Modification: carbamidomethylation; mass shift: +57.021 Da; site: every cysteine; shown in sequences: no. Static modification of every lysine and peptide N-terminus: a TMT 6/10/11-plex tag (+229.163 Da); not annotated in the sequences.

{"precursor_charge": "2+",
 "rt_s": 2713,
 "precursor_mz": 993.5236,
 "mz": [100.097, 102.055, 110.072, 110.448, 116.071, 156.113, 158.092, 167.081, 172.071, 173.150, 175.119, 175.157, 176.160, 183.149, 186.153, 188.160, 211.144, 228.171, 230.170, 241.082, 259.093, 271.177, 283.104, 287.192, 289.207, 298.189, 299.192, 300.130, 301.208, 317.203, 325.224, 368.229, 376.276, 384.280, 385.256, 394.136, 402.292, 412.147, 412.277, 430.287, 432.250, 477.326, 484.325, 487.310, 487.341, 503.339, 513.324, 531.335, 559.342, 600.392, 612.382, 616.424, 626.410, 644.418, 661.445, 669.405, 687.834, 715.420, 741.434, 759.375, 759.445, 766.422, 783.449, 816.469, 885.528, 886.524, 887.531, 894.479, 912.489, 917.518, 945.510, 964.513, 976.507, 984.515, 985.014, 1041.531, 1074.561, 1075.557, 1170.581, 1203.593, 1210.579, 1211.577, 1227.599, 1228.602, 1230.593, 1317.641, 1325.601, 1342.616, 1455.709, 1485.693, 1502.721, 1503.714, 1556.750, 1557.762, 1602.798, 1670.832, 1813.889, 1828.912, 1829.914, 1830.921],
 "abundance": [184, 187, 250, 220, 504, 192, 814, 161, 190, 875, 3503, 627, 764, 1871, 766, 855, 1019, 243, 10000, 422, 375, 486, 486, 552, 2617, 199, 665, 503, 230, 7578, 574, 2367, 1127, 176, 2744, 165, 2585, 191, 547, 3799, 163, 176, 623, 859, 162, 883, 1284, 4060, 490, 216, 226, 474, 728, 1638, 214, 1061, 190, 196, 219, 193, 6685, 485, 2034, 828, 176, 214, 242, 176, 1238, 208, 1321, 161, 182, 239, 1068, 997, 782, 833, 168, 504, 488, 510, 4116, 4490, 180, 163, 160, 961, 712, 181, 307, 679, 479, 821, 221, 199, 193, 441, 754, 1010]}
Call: SLTLDGEEENGQVPLR
Match probability: 99%
PTMs: only the fixed ones | Monoisotopic mass: 1985.0268 Da | Precursor error: +2.9 ppm | Intensity explained: 83% | Backbone bonds with an ion: 14 of 15 | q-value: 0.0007 | Source protein: Eukaryotic translation initiation factor 2D (Eif2d, Q61211) | Organism: Mus musculus | Order taken from the database: P14-L15
Annotated peaks: [(102.055, "imm E"), (158.092, "y1-NH3"), (172.071, "NG internal"), (175.119, "y1"), (183.149, "PL-CO internal"), (211.144, "PL internal"), (230.170, "intact tag"), (241.082, "EE-H2O internal"), (259.093, "EE internal"), (271.177, "y2-NH3"), (289.207, "a1"), (300.130, "NGQ internal"), (317.203, "b1"), (368.229, "y3-NH3"), (385.256, "y3"), (402.292, "a2"), (412.277, "b2-H2O"), (430.287, "b2"), (484.325, "y4"), (503.339, "a3"), (513.324, "b3-H2O"), (531.335, "b3"), (612.382, "y5"), (616.424, "a4"), (626.410, "b4-H2O"), (644.418, "b4"), (669.405, "y6"), (741.434, "b5-H2O"), (759.445, "b5"), (766.422, "y7-NH3"), (783.449, "y7"), (816.469, "b6"), (894.479, "y8-H2O"), (912.489, "y8"), (917.518, "a7"), (945.510, "b7"), (984.515, "precursor-H2O(2+)"), (985.014, "precursor-NH3(2+)"), (1041.531, "y9"), (1074.561, "b8"), (1075.557, "b8 iso1"), (1170.581, "y10"), (1203.593, "b9"), (1210.579, "y11-NH3"), (1211.577, "y11-NH3 iso1"), (1227.599, "y11"), (1228.602, "y11 iso1"), (1317.641, "b10"), (1325.601, "y12-NH3"), (1342.616, "y12"), (1455.709, "y13"), (1485.693, "b12-NH3"), (1502.721, "b12"), (1556.750, "y14"), (1557.762, "y14 iso1")]

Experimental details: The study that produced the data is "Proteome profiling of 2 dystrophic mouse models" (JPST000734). Sample: Mus musculus. Recorded for this sample: strain: C57BL/6 background; material: tibialis anterior muscle; health: mixed: healthy and Duchenne muscular dystrophy models; multiplexed genotypes: wild type, mdx, mdx52 (3 mice each); fraction: IEF fraction 17. Enzyme: trypsin. How were the spectra acquired? On Q Exactive, using HCD.